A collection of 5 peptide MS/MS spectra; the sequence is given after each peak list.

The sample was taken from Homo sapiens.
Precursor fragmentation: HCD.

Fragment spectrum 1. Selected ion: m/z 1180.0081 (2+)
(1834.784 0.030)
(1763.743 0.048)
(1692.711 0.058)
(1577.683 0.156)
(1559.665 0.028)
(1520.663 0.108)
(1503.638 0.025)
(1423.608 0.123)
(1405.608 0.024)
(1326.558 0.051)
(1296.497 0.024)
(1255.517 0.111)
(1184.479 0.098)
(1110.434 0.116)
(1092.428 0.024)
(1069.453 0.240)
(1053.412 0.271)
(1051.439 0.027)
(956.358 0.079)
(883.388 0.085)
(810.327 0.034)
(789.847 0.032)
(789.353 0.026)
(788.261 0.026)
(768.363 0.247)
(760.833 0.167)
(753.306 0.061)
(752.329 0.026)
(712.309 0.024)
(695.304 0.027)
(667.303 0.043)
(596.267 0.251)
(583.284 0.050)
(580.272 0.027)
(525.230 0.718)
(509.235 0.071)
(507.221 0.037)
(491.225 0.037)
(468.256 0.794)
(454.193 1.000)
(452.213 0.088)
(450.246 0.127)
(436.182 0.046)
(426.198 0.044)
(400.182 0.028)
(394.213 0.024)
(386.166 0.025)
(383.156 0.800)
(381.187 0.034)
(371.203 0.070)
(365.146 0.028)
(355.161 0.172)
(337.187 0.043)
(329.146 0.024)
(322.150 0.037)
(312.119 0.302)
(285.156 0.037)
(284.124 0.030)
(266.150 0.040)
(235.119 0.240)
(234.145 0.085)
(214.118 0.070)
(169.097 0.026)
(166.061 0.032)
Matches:
1. [-17.0265]-QEAAAAAADGPPAADGEDGQDPHSK (confidence 0.99)
Formula: C96H143N29O41; Bonds covered: 19 of 24; Precursor neutral mass: 2358.002 Da
Assignments:
(1834.784 0.030) <y19>
(1763.743 0.048) <y18>
(1692.711 0.058) <y17>
(1577.683 0.156) <y16>
(1559.665 0.028) <y16-18>
(1520.663 0.108) <y15>
(1503.638 0.025) <y15-17>
(1423.608 0.123) <y14>
(1405.608 0.024) <y14-18>
(1326.558 0.051) <y13>
(1296.497 0.024) <none>
(1255.517 0.111) <y12>
(1184.479 0.098) <y11>
(1110.434 0.116) <none>
(1092.428 0.024) <none>
(1069.453 0.240) <y10>
(1053.412 0.271) <none>
(1051.439 0.027) <y10-18>
(956.358 0.079) <none>
(883.388 0.085) <y8>
(810.327 0.034) <none>
(789.847 0.032) <none>
(789.353 0.026) <none>
(788.261 0.026) <none>
(768.363 0.247) <y7>
(760.833 0.167) <y15^2+>
(753.306 0.061) <none>
(752.329 0.026) <none>
(712.309 0.024) <y14^2+>
(695.304 0.027) <none>
(667.303 0.043) <b8>
(596.267 0.251) <b7>
(583.284 0.050) <y5>
(580.272 0.027) <none>
(525.230 0.718) <b6>
(509.235 0.071) <internal PPAADG>
(507.221 0.037) <b6-18>
(491.225 0.037) <none>
(468.256 0.794) <y4>
(454.193 1.000) <b5>
(452.213 0.088) <internal PPAAD>
(450.246 0.127) <y4-18>
(436.182 0.046) <b5-18>
(426.198 0.044) <a5>
(400.182 0.028) <none>
(394.213 0.024) <none>
(386.166 0.025) <none>
(383.156 0.800) <b4>
(381.187 0.034) <none>
(371.203 0.070) <y3>
(365.146 0.028) <b4-18>
(355.161 0.172) <a4>
(337.187 0.043) <internal PPAA>
(329.146 0.024) <internal AAAD>
(322.150 0.037) <internal PHS>
(312.119 0.302) <b3>
(285.156 0.037) <internal AAAA>
(284.124 0.030) <a3>
(266.150 0.040) <internal PPA>
(235.119 0.240) <internal PH>
(234.145 0.085) <y2>
(214.118 0.070) <internal AAA>
(169.097 0.026) <internal PA>
(166.061 0.032) <none>

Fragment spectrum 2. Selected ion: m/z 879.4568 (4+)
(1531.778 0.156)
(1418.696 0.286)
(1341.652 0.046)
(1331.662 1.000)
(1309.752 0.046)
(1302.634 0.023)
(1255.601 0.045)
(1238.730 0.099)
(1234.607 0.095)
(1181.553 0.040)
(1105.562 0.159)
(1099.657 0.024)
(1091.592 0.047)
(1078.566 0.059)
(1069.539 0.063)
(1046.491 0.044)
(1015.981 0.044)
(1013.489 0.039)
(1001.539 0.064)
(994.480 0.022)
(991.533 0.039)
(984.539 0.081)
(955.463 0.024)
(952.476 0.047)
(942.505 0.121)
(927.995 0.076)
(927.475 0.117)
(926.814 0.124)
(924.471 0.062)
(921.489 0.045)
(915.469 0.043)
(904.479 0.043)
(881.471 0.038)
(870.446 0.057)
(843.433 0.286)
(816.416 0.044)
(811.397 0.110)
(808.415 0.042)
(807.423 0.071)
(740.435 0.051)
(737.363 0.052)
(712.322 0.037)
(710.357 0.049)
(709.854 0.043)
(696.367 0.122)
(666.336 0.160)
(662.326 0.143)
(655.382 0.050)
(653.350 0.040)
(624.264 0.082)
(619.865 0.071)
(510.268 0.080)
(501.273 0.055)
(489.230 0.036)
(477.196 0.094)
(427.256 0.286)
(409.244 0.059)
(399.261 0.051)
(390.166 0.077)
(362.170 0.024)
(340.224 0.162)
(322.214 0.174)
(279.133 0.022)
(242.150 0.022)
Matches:
1. APFTIARNADQEELVKISLSPEYVFSVSTFR (confidence 0.90)
Formula: C160H248N40O49; Bonds covered: 8 of 30; Precursor neutral mass: 3513.798 Da
Assignments:
(1531.778 0.156) <y13>
(1418.696 0.286) <y12>
(1341.652 0.046) <none>
(1331.662 1.000) <y11>
(1309.752 0.046) <none>
(1302.634 0.023) <none>
(1255.601 0.045) <none>
(1238.730 0.099) <none>
(1234.607 0.095) <y10>
(1181.553 0.040) <none>
(1105.562 0.159) <y9>
(1099.657 0.024) <none>
(1091.592 0.047) <none>
(1078.566 0.059) <none>
(1069.539 0.063) <none>
(1046.491 0.044) <none>
(1015.981 0.044) <none>
(1013.489 0.039) <none>
(1001.539 0.064) <none>
(994.480 0.022) <none>
(991.533 0.039) <none>
(984.539 0.081) <none>
(955.463 0.024) <none>
(952.476 0.047) <none>
(942.505 0.121) <none>
(927.995 0.076) <none>
(927.475 0.117) <none>
(926.814 0.124) <none>
(924.471 0.062) <none>
(921.489 0.045) <y16-18^2+>
(915.469 0.043) <none>
(904.479 0.043) <none>
(881.471 0.038) <none>
(870.446 0.057) <none>
(843.433 0.286) <y7>
(816.416 0.044) <none>
(811.397 0.110) <none>
(808.415 0.042) <none>
(807.423 0.071) <none>
(740.435 0.051) <none>
(737.363 0.052) <none>
(712.322 0.037) <none>
(710.357 0.049) <y12^2+ M+1>
(709.854 0.043) <y12^2+>
(696.367 0.122) <y6>
(666.336 0.160) <y11^2+>
(662.326 0.143) <none>
(655.382 0.050) <none>
(653.350 0.040) <none>
(624.264 0.082) <none>
(619.865 0.071) <none>
(510.268 0.080) <y4>
(501.273 0.055) <none>
(489.230 0.036) <internal PEYV>
(477.196 0.094) <internal SPEY>
(427.256 0.286) <none>
(409.244 0.059) <none>
(399.261 0.051) <none>
(390.166 0.077) <internal PEY>
(362.170 0.024) <none>
(340.224 0.162) <none>
(322.214 0.174) <none>
(279.133 0.022) <none>
(242.150 0.022) <none>

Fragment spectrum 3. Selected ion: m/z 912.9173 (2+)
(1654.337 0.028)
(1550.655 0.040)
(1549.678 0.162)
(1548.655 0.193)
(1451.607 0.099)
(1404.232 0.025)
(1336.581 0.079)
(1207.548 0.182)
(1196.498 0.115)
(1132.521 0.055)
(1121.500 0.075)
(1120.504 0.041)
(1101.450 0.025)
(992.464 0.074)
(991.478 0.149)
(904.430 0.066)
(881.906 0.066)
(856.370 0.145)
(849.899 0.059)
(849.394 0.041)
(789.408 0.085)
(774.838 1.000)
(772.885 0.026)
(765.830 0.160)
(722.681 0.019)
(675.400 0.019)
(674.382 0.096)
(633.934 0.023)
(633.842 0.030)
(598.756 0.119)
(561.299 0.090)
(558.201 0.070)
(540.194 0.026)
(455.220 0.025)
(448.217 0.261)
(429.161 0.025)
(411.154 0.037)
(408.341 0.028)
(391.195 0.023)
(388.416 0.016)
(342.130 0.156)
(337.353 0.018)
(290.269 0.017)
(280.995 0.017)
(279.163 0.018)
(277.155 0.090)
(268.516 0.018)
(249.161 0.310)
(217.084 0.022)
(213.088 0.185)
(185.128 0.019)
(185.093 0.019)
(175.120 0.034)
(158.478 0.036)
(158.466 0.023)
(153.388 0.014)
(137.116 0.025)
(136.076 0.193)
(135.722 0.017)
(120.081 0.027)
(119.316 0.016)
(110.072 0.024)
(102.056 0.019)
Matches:
1. IYPDESESDDLIGSER (confidence 0.99)
Formula: C76H117N19O33; Bonds covered: 14 of 15; Precursor neutral mass: 1823.820 Da
Assignments:
(1654.337 0.028) <none>
(1550.655 0.040) <none>
(1549.678 0.162) <none>
(1548.655 0.193) <y14>
(1451.607 0.099) <y13>
(1404.232 0.025) <none>
(1336.581 0.079) <y12>
(1207.548 0.182) <y11>
(1196.498 0.115) <none>
(1132.521 0.055) <none>
(1121.500 0.075) <none>
(1120.504 0.041) <y10>
(1101.450 0.025) <none>
(992.464 0.074) <none>
(991.478 0.149) <y9>
(904.430 0.066) <y8>
(881.906 0.066) <none>
(856.370 0.145) <y15^2+>
(849.899 0.059) <none>
(849.394 0.041) <none>
(789.408 0.085) <y7>
(774.838 1.000) <y14^2+>
(772.885 0.026) <none>
(765.830 0.160) <y14-18^2+>
(722.681 0.019) <none>
(675.400 0.019) <none>
(674.382 0.096) <y6>
(633.934 0.023) <none>
(633.842 0.030) <none>
(598.756 0.119) <none>
(561.299 0.090) <y5>
(558.201 0.070) <internal PDESE>
(540.194 0.026) <none>
(455.220 0.025) <none>
(448.217 0.261) <y4>
(429.161 0.025) <internal PDES>
(411.154 0.037) <none>
(408.341 0.028) <none>
(391.195 0.023) <y3>
(388.416 0.016) <none>
(342.130 0.156) <internal PDE>
(337.353 0.018) <none>
(290.269 0.017) <none>
(280.995 0.017) <none>
(279.163 0.018) <none>
(277.155 0.090) <b2>
(268.516 0.018) <none>
(249.161 0.310) <a2>
(217.084 0.022) <internal ES>
(213.088 0.185) <internal PD>
(185.128 0.019) <none>
(185.093 0.019) <internal PD-28>
(175.120 0.034) <y1>
(158.478 0.036) <none>
(158.466 0.023) <none>
(153.388 0.014) <none>
(137.116 0.025) <none>
(136.076 0.193) <Imm-Y>
(135.722 0.017) <none>
(120.081 0.027) <none>
(119.316 0.016) <none>
(110.072 0.024) <none>
(102.056 0.019) <Imm-E>

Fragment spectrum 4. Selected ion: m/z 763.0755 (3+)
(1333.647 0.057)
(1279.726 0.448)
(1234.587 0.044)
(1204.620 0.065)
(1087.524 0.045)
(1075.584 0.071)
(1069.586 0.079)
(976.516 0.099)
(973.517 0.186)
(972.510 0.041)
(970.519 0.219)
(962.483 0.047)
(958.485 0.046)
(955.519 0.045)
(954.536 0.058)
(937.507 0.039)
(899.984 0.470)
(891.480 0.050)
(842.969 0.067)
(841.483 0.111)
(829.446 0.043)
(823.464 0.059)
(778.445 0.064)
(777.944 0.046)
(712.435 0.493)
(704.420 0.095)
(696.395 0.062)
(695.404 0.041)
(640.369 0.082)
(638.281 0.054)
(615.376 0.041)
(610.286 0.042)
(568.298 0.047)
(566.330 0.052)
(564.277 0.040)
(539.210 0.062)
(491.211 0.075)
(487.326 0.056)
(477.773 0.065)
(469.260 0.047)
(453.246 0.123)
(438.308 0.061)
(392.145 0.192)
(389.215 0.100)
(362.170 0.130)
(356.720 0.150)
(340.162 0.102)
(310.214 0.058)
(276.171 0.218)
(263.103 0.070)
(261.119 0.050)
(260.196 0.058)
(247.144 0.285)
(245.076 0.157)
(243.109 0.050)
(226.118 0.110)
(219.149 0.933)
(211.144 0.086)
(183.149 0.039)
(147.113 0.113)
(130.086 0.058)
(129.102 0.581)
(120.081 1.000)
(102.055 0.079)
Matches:
1. [+43.0058]-AKVFDEFKPLVEEPQNLIK (confidence 0.90)
Formula: C106H167N25O31; Bonds covered: 13 of 18; Precursor neutral mass: 2286.205 Da
Assignments:
(1333.647 0.057) <none>
(1279.726 0.448) <y11>
(1234.587 0.044) <none>
(1204.620 0.065) <none>
(1087.524 0.045) <none>
(1075.584 0.071) <none>
(1069.586 0.079) <y9>
(976.516 0.099) <none>
(973.517 0.186) <y16^2+>
(972.510 0.041) <none>
(970.519 0.219) <y8>
(962.483 0.047) <none>
(958.485 0.046) <none>
(955.519 0.045) <none>
(954.536 0.058) <none>
(937.507 0.039) <none>
(899.984 0.470) <y15^2+>
(891.480 0.050) <y15-17^2+>
(842.969 0.067) <none>
(841.483 0.111) <y7>
(829.446 0.043) <none>
(823.464 0.059) <y7-18>
(778.445 0.064) <y13^2+ M+1>
(777.944 0.046) <y13^2+>
(712.435 0.493) <y6>
(704.420 0.095) <y12^2+>
(696.395 0.062) <none>
(695.404 0.041) <y6-17>
(640.369 0.082) <y11^2+>
(638.281 0.054) <none>
(615.376 0.041) <y5>
(610.286 0.042) <none>
(568.298 0.047) <internal PLVEE>
(566.330 0.052) <internal PQNLI>
(564.277 0.040) <none>
(539.210 0.062) <internal FDEF>
(491.211 0.075) <internal VFDE>
(487.326 0.056) <y4>
(477.773 0.065) <none>
(469.260 0.047) <none>
(453.246 0.123) <internal PQNL>
(438.308 0.061) <internal KPLV>
(392.145 0.192) <internal FDE>
(389.215 0.100) <none>
(362.170 0.130) <internal VFD>
(356.720 0.150) <y6^2+>
(340.162 0.102) <internal PQN>
(310.214 0.058) <internal PLV>
(276.171 0.218) <internal FK>
(263.103 0.070) <internal FD>
(261.119 0.050) <none>
(260.196 0.058) <y2>
(247.144 0.285) <internal VF>
(245.076 0.157) <internal DE>
(243.109 0.050) <internal QN>
(226.118 0.110) <b2-17>
(219.149 0.933) <internal VF-28>
(211.144 0.086) <internal PL>
(183.149 0.039) <internal PL-28>
(147.113 0.113) <y1>
(130.086 0.058) <y1-17>
(129.102 0.581) <y1-18>
(120.081 1.000) <Imm-F>
(102.055 0.079) <Imm-E>

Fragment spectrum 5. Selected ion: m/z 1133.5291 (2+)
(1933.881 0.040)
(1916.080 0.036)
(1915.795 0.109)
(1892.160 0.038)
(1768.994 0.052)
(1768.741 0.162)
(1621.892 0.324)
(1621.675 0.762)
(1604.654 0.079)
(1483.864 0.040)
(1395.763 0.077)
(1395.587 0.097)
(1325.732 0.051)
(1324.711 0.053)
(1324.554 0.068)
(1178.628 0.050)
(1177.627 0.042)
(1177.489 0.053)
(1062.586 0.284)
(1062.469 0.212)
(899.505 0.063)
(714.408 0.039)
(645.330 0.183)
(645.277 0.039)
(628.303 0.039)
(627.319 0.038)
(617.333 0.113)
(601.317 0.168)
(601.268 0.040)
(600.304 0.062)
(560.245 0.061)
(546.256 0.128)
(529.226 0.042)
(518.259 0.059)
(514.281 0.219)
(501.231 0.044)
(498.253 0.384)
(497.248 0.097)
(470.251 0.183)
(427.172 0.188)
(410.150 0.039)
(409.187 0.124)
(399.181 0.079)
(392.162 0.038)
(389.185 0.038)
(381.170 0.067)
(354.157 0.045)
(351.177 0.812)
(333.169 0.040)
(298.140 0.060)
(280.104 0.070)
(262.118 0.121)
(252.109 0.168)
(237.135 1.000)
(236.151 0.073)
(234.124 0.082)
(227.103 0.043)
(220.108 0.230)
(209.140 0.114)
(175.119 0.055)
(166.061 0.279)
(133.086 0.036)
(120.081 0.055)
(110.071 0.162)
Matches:
1. VHNFFPEAFDYGQLSPQNR (confidence 0.90)
Formula: C104H144N28O30; Bonds covered: 8 of 18; Precursor neutral mass: 2265.044 Da
Assignments:
(1933.881 0.040) <none>
(1916.080 0.036) <none>
(1915.795 0.109) <none>
(1892.160 0.038) <none>
(1768.994 0.052) <none>
(1768.741 0.162) <none>
(1621.892 0.324) <none>
(1621.675 0.762) <none>
(1604.654 0.079) <none>
(1483.864 0.040) <none>
(1395.763 0.077) <none>
(1395.587 0.097) <none>
(1325.732 0.051) <none>
(1324.711 0.053) <none>
(1324.554 0.068) <none>
(1178.628 0.050) <none>
(1177.627 0.042) <none>
(1177.489 0.053) <none>
(1062.586 0.284) <none>
(1062.469 0.212) <none>
(899.505 0.063) <none>
(714.408 0.039) <y6>
(645.330 0.183) <b5>
(645.277 0.039) <none>
(628.303 0.039) <b5-17>
(627.319 0.038) <b5-18>
(617.333 0.113) <none>
(601.317 0.168) <y5>
(601.268 0.040) <none>
(600.304 0.062) <none>
(560.245 0.061) <none>
(546.256 0.128) <none>
(529.226 0.042) <none>
(518.259 0.059) <none>
(514.281 0.219) <y4>
(501.231 0.044) <none>
(498.253 0.384) <b4>
(497.248 0.097) <y4-17>
(470.251 0.183) <a4>
(427.172 0.188) <none>
(410.150 0.039) <none>
(409.187 0.124) <none>
(399.181 0.079) <internal HNF>
(392.162 0.038) <none>
(389.185 0.038) <none>
(381.170 0.067) <none>
(354.157 0.045) <none>
(351.177 0.812) <b3>
(333.169 0.040) <b3-18>
(298.140 0.060) <internal PEA>
(280.104 0.070) <none>
(262.118 0.121) <none>
(252.109 0.168) <none>
(237.135 1.000) <b2>
(236.151 0.073) <none>
(234.124 0.082) <none>
(227.103 0.043) <none>
(220.108 0.230) <none>
(209.140 0.114) <a2>
(175.119 0.055) <y1>
(166.061 0.279) <none>
(133.086 0.036) <none>
(120.081 0.055) <Imm-F>
(110.071 0.162) <Imm-H>